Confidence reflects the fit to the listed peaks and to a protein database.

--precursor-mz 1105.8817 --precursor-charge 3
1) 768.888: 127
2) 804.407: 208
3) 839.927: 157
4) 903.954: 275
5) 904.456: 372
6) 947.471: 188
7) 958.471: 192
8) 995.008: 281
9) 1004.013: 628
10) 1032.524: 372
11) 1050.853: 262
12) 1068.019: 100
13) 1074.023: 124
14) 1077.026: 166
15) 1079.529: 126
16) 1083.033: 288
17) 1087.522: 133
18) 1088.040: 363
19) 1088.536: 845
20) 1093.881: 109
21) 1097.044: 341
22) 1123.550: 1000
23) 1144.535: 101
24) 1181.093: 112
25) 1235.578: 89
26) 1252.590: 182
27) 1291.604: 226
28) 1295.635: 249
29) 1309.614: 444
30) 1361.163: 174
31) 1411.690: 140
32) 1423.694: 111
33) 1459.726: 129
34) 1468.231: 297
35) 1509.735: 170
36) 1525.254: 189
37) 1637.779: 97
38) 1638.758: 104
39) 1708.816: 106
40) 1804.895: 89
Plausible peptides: {"FNQAIAHPGEMVGALAAQSLGEPATQMTLNTF": "high, 90%"}
Mods: none
Molecular formula: C145H227N39O46S2
Explained intensity: 81%
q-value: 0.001
Protein: DNA-directed RNA polymerase II subunit RPB1 (Polr2a, P08775)
Location: 1076-1107
Organism: Mus musculus
Neutral mass: 3314.623 Da
Cleavage: one end was not made by the enzyme
Labelled peaks: {"y10": 1123.550, "y11": 1252.590, "y12": 1309.614, "y14": 1509.735, "y15": 1637.779, "y16": 1708.816, "b12": 1295.635, "b14": 1423.694, "b15++": 768.888, "b16++": 804.407, "b17++": 839.927, "b18++": 903.954, "b19++": 947.471, "b20++": 1004.013, "b21++": 1032.524, "b22++": 1097.044, "b24++": 1181.093, "b27++": 1361.163, "b28++": 1411.690, "b29++": 1468.231, "b30++": 1525.254, "y12-H2O": 1291.604, "b20-H2O++": 995.008, "b22-H2O++": 1088.040, "b22-NH3++": 1088.536, "b29-NH3++": 1459.726, "b18++ 13C": 904.456}

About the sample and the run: The sample was sourced from Mus musculus. Experimental condition: strain: mouse embryonic stem cells; material: nuclear extract; treatment: DSSO cross-linking; extract: anti-ARID1A immunoprecipitation, high-pH reversed-phase fractionated. The digestion used trypsin. Mass spectrometer: Orbitrap Fusion Lumos. Fragmentation method: CID.